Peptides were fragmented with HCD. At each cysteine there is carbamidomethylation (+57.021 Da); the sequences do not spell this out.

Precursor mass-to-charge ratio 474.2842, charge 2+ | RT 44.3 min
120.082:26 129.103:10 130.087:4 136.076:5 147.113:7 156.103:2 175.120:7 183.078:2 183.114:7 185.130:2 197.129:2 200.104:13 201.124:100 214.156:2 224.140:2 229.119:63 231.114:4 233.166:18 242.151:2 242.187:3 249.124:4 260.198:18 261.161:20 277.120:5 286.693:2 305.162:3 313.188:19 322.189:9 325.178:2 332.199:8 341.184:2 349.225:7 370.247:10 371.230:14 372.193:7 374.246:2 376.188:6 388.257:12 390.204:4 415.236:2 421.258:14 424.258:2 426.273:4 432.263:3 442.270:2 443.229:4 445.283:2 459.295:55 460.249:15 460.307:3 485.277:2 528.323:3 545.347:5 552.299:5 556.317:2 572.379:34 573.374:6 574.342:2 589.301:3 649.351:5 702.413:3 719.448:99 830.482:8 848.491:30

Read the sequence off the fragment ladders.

The precursor's neutral mass is 946.554 Da, given m/z 474.2842 and charge 2+.

y series, read from the C-terminus, beginning at water plus a proton (19.018):
y1 147.113: +128.095 = K
y2 260.198: +113.085 = L/I
y3 388.257: +128.059 = Q
y4 459.295: +71.038 = A
y5 572.379: +113.084 = L/I
y6 719.448: +147.069 = F
y7 848.491: +129.043 = E
Remaining mass between the last y ion and MH+: 99.07 = V

b ions read from the N-terminal end; the starting point is a proton (1.007):
b2 229.119: +228.112 = tentatively D + L/I, or E + V, or M + P, order unknown
b3 376.188: +147.069 = F

Calculated mass 946.549 Da; matched peptide VEFLAQLK. Telling L from I takes more than these masses.

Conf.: 99%
Peak identities: 120.082 -> immonium F, 129.103 -> y1-H2O, 130.087 -> y1-NH3, 147.113 -> y1, 185.130 -> LA internal, 200.104 -> AQ internal, 201.124 -> a2, 214.156 -> QL-CO internal, 229.119 -> b2, 233.166 -> FL-CO internal, 242.151 -> QL internal, 242.187 -> y2-H2O, 249.124 -> EF-CO internal, 260.198 -> y2, 261.161 -> FL internal, 277.120 -> EF internal, 286.693 -> y5++, 313.188 -> LAQ internal, 332.199 -> FLA internal, 370.247 -> y3-H2O, 371.230 -> y3-NH3, 372.193 -> EFL-H2O internal, 376.188 -> b3, 388.257 -> y3, 390.204 -> EFL internal, 426.273 -> LAQL internal, 442.270 -> y4-NH3, 459.295 -> y4, 572.379 -> y5, 719.448 -> y6, 830.482 -> y7-H2O, 848.491 -> y7